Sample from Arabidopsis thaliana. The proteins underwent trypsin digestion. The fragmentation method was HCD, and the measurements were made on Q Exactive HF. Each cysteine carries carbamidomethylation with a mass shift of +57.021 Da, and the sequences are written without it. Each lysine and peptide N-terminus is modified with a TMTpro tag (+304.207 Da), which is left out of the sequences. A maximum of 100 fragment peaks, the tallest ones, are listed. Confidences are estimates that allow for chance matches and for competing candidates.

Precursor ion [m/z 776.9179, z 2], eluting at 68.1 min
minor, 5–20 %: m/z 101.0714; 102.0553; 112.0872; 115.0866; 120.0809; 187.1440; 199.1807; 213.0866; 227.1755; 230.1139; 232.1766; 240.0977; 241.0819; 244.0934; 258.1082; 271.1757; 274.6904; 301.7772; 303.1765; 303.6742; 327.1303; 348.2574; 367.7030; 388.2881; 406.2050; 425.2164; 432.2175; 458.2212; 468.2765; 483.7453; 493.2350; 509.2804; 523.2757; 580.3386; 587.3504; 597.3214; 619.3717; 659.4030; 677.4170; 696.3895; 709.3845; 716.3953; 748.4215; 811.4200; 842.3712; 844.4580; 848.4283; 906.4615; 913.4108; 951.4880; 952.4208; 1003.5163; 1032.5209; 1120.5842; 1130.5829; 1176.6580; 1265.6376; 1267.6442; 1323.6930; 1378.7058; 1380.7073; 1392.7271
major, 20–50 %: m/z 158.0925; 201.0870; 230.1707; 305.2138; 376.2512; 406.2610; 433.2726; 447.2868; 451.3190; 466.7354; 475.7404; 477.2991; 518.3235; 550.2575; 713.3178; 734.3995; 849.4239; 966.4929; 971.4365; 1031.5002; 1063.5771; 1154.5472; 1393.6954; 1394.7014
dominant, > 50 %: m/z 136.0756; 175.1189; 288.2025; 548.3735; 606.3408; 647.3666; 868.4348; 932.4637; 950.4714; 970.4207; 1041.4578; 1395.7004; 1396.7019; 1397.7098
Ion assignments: [(101.07, "Imm-Q"), (102.06, "Imm-E"), (112.09, "Imm-R-17"), (120.08, "Imm-F"), (158.09, "y1-17"), (175.12, "y1"), (271.18, "y2-17"), (288.20, "y2"), (305.21, "tag ion"), (433.27, "b1"), (580.34, "b2"), (587.35, "y5"), (709.38, "b3"), (716.40, "y6"), (844.46, "y7"), (966.49, "b5"), (1265.64, "b8"), (1378.71, "b9")]
Best match: QFEQEVAELR (90%)
Monoisotopic mass: 1551.8218 Da; Bonds covered: 7 of 9; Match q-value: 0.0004; Observed mass: 1551.821 Da; Residues the ladder does not order: V6-E8